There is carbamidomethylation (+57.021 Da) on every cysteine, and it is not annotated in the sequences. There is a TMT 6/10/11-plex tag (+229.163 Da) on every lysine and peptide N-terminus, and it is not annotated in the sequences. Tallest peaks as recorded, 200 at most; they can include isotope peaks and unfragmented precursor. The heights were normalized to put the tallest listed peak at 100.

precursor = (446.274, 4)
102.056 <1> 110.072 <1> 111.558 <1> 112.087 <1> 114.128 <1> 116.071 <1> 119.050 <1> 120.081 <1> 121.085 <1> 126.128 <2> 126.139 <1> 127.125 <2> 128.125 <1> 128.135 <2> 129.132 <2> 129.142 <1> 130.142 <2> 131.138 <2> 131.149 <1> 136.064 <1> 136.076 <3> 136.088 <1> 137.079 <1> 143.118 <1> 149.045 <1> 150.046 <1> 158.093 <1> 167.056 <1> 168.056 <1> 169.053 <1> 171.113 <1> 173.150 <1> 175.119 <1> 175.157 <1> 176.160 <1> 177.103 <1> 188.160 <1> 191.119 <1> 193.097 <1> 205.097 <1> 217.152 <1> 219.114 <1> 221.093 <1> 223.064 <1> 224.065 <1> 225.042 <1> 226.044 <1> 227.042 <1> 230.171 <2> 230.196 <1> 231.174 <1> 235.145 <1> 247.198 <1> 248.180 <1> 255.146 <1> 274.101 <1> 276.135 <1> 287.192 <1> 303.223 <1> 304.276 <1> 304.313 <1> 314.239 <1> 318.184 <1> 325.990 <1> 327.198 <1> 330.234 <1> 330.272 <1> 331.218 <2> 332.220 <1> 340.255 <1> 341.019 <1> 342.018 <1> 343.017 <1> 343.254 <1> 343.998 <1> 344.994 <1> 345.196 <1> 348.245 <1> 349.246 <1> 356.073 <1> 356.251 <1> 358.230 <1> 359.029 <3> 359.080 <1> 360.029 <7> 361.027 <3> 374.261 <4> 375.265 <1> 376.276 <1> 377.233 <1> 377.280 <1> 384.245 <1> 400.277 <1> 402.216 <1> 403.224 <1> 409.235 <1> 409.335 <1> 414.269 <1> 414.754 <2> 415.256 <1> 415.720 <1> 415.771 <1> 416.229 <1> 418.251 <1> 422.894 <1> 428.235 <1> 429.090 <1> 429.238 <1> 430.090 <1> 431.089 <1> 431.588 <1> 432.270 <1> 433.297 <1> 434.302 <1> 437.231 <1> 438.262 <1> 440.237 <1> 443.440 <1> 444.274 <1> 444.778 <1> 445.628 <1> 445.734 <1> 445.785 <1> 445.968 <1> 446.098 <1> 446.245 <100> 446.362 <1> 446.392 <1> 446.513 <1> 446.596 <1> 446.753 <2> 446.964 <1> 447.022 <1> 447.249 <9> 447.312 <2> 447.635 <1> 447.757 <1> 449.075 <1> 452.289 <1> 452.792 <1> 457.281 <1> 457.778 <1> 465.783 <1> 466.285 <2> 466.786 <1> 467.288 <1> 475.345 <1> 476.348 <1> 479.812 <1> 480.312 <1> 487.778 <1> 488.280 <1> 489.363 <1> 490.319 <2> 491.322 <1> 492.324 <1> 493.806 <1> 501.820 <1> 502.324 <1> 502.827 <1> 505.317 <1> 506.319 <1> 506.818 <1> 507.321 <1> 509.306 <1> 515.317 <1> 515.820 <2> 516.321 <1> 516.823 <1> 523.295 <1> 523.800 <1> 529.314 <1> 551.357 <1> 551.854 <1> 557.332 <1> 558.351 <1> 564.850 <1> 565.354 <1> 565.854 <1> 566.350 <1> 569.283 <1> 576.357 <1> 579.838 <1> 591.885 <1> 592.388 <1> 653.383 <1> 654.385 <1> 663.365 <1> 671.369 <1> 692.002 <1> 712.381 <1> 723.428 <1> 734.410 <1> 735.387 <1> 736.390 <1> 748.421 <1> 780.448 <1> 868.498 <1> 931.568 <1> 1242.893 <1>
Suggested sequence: KEGGTVVYGGK (very strong)
Modified residues: only the fixed ones
Cleavages seen: 6 of 10
From protein: Alpha-aminoadipic semialdehyde dehydrogenase (Aldh7a1, Q64057)
Residues: 390-400
Peak assignments: immonium E 102.056, reporter ion 126.128, reporter ion 127.125, reporter ion 128.125, reporter ion 128.135, reporter ion 129.132, reporter ion 129.142, reporter ion 130.142, reporter ion 131.138, reporter ion 131.149, immonium Y 136.076, immonium Y M+1 137.079, y2++ 217.152, tag ion 230.171, tag ion M+1 231.174, y4++ 327.198, y1+ 376.276, y1+ M+1 377.280, y2+ 433.297, y2+ M+1 434.302, b5-H2O++ 457.281, b5++ 466.285, b5++ M+1 466.786, b5++ M+2 467.288, y3+ 490.319, y3+ M+1 491.322, y3+ M+2 492.324, b6-H2O++ 506.818, b6-H2O++ M+1 507.321, b6++ 515.820, b6++ M+1 516.321, b6++ M+2 516.823, b7++ 565.354, b7++ M+1 565.854, b7++ M+2 566.350, y4+ 653.383, y4+ M+1 654.385, b5+ 931.568

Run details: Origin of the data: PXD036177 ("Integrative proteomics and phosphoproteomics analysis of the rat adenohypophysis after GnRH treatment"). Species: Rattus norvegicus. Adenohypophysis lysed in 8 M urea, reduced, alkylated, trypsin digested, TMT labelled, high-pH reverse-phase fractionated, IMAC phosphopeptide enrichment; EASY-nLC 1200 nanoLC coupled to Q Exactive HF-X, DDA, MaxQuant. Recorded for this sample: material: adenohypophysis; multiplexed conditions: negative control and GnRH (gonadorelin) treated. The peptides come from proteins digested with trypsin. Fragmentation = HCD.